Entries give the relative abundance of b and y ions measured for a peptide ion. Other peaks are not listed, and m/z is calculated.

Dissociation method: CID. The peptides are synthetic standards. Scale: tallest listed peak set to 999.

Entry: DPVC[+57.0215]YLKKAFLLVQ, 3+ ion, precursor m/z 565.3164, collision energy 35
213.087 = 8 <b2>
246.145 = 106 <y2>
312.155 = 39 <b3>
359.229 = 13 <y3>
409.760 = 1 <y7++>
438.718 = 4 <b7++>
472.186 = 52 <b4>
472.313 = 52 <y4>
502.765 = 9 <b8++>
530.350 = 6 <y9++>
538.284 = 19 <b9++>
611.818 = 61 <b10++>
611.882 = 61 <y10++>
619.381 = 30 <y5>
635.249 = 37 <b5>
668.360 = 114 <b11++>
690.419 = 4 <y6>
691.897 = 69 <y11++>
724.902 = 999 <b12++>
741.431 = 103 <y12++>
748.333 = 74 <b6>
789.957 = 49 <y13++>
818.513 = 6 <y7>
876.428 = 15 <b7>
946.608 = 1 <y8>
1004.523 = 10 <b8>
1075.560 = 10 <b9>
1222.629 = 3 <b10>
1222.756 = 3 <y10>
1335.713 = 4 <b11>
1382.786 = 1 <y11>

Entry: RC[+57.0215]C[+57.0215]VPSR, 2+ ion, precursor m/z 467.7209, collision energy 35
175.119 = 90 <y1>
262.151 = 14 <y2>
288.623 = 16 <b4++>
309.655 = 38 <y5++>
317.139 = 17 <b2>
359.204 = 112 <y3>
389.670 = 287 <y6++>
458.272 = 999 <y4>
477.170 = 91 <b3>
576.238 = 306 <b4>
618.303 = 54 <y5>
673.291 = 30 <b5>
760.323 = 151 <b6>
778.333 = 92 <y6>

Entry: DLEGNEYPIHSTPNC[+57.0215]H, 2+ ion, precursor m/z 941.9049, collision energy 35
316.107 = 80 <y2>
358.161 = 69 <b3>
415.182 = 47 <b4>
430.150 = 97 <y3>
483.217 = 31 <y8++>
527.203 = 999 <y4>
529.225 = 237 <b5>
613.275 = 126 <y10++>
628.251 = 310 <y5>
628.283 = 310 <b11++>
658.268 = 329 <b6>
677.796 = 27 <y11++>
715.283 = 469 <y6>
727.333 = 35 <b13++>
784.355 = 70 <b14++>
821.331 = 369 <b7>
827.849 = 517 <y14++>
852.342 = 826 <y7>
884.391 = 143 <y15++>
918.384 = 137 <b8>

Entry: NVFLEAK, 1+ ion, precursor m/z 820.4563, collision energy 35
347.193 = 272 <y3>
361.187 = 999 <b3>
460.277 = 430 <y4>
474.271 = 416 <b4>
603.314 = 402 <b5>
607.345 = 512 <y5>
674.351 = 241 <b6>
706.413 = 58 <y6>

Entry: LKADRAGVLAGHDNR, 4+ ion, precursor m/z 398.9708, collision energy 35
145.085 = 1 <y2++>
157.115 = 3 <b3++>
175.119 = 8 <y1>
181.087 = 1 <y4+++>
200.095 = 1 <y5+++>
214.629 = 1 <b4++>
219.134 = 1 <b6+++>
223.774 = 1 <y6+++>
238.142 = 1 <b7+++>
242.186 = 30 <b2>
261.468 = 1 <y7+++>
271.128 = 33 <y4++>
271.164 = 33 <b8+++>
289.162 = 91 <y2>
292.679 = 4 <b5++>
294.491 = 1 <y8+++>
299.638 = 19 <y5++>
308.859 = 1 <b9+++>
313.223 = 6 <b3>
313.498 = 6 <y9+++>
328.198 = 7 <b6++>
332.538 = 3 <b10+++>
335.157 = 15 <y6++>
337.177 = 1 <y10+++>
351.545 = 3 <b11+++>
389.211 = 128 <y11+++>
391.699 = 20 <y7++>
404.189 = 18 <y3>
406.243 = 7 <b8++>
427.553 = 68 <y12+++>
435.574 = 84 <b13+++>
441.233 = 9 <y8++>
451.232 = 999 <y13+++>
462.785 = 13 <b9++>
469.744 = 8 <y9++>
473.588 = 5 <b14+++>
493.931 = 224 <y14+++>
498.303 = 15 <b10++>
505.262 = 11 <y10++>
526.814 = 32 <b11++>
541.248 = 14 <y4>
583.313 = 2 <y11++>
584.352 = 3 <b5>
595.344 = 1 <b12++>
598.269 = 25 <y5>
640.826 = 5 <y12++>
655.389 = 2 <b6>
669.306 = 11 <y6>
676.345 = 6 <y13++>
712.410 = 1 <b7>
740.392 = 1 <y14++>
782.390 = 1 <y7>
811.478 = 8 <b8>
1009.517 = 1 <y10>

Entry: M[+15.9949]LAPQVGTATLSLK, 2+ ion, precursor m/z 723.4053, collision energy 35
260.197 = 13 <y2>
261.127 = 173 <b2>
332.164 = 200 <b3>
347.229 = 33 <y3>
367.226 = 15 <y7++>
429.217 = 18 <b4>
445.271 = 30 <y9++>
460.313 = 27 <y4>
509.301 = 9 <y10++>
557.827 = 150 <y11++>
561.361 = 28 <y5>
593.346 = 142 <y12++>
632.398 = 72 <y6>
656.344 = 105 <b6>
713.365 = 36 <b7>
733.445 = 44 <y7>
790.467 = 131 <y8>
814.413 = 46 <b8>
885.450 = 22 <b9>
889.535 = 38 <y9>
986.498 = 8 <b10>
1017.594 = 23 <y10>
1099.582 = 32 <b11>
1114.647 = 999 <y11>
1185.684 = 97 <y12>
1186.614 = 39 <b12>
1298.768 = 27 <y13>
1299.698 = 24 <b13>

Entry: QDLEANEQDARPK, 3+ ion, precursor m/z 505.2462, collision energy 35
147.113 = 5 <y1>
200.637 = 4 <y3++>
236.156 = 94 <y4++>
244.093 = 108 <b2>
244.166 = 108 <y2>
293.669 = 50 <y5++>
357.177 = 17 <b3>
357.698 = 110 <y6++>
400.267 = 48 <y3>
422.220 = 100 <y7++>
471.304 = 101 <y4>
479.241 = 340 <y8++>
486.219 = 39 <b4>
514.760 = 999 <y9++>
557.257 = 12 <b5>
579.281 = 487 <y10++>
586.331 = 137 <y5>
635.787 = 435 <b11++>
635.823 = 435 <y11++>
671.299 = 17 <b6>
684.313 = 60 <b12++>
693.336 = 113 <y12++>
714.389 = 61 <y6>
800.342 = 9 <b7>
843.432 = 15 <y7>
928.401 = 2 <b8>
957.475 = 1 <y8>
1043.428 = 4 <b9>

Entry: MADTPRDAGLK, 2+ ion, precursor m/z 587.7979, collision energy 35
203.085 = 40 <b2>
252.145 = 3 <y5++>
260.197 = 34 <y2>
317.218 = 31 <y3>
318.112 = 59 <b3>
330.195 = 8 <y6++>
336.660 = 2 <b6++>
378.722 = 13 <y7++>
388.255 = 942 <y4>
419.159 = 44 <b4>
429.246 = 582 <y8++>
429.692 = 582 <b8++>
486.759 = 152 <y9++>
503.282 = 24 <y5>
514.745 = 23 <b10++>
516.212 = 17 <b5>
522.278 = 126 <y10++>
659.383 = 13 <y6>
672.313 = 27 <b6>
756.436 = 209 <y7>
787.340 = 999 <b7>
857.484 = 77 <y8>
858.377 = 59 <b8>
915.399 = 89 <b9>
972.511 = 123 <y9>
1028.483 = 373 <b10>
1043.548 = 46 <y10>

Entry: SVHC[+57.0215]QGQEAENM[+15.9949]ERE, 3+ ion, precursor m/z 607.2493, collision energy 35
187.108 = 5 <b2>
217.106 = 3 <y3++>
290.623 = 14 <y4++>
304.162 = 117 <y2>
306.632 = 29 <b5++>
324.167 = 39 <b3>
335.142 = 31 <b6++>
347.645 = 154 <y5++>
399.172 = 147 <b7++>
412.166 = 51 <y6++>
433.204 = 279 <y3>
447.685 = 275 <y7++>
463.693 = 432 <b8++>
484.197 = 27 <b4>
499.211 = 729 <b9++>
512.206 = 115 <y8++>
563.733 = 697 <b10++>
576.235 = 76 <y9++>
580.240 = 364 <y4>
612.256 = 65 <b5>
620.754 = 87 <b11++>
668.775 = 21 <y11++>
669.277 = 68 <b6>
694.272 = 999 <b12++>
694.282 = 999 <y5>
748.791 = 47 <y12++>
758.793 = 166 <b13++>
797.336 = 195 <b7>
817.320 = 28 <y13++>
823.325 = 579 <y6>
836.844 = 369 <b14++>
894.362 = 282 <y7>
926.378 = 197 <b8>
997.416 = 97 <b9>
1023.405 = 115 <y8>
1126.458 = 54 <b10>
1151.463 = 2 <y9>
1240.501 = 3 <b11>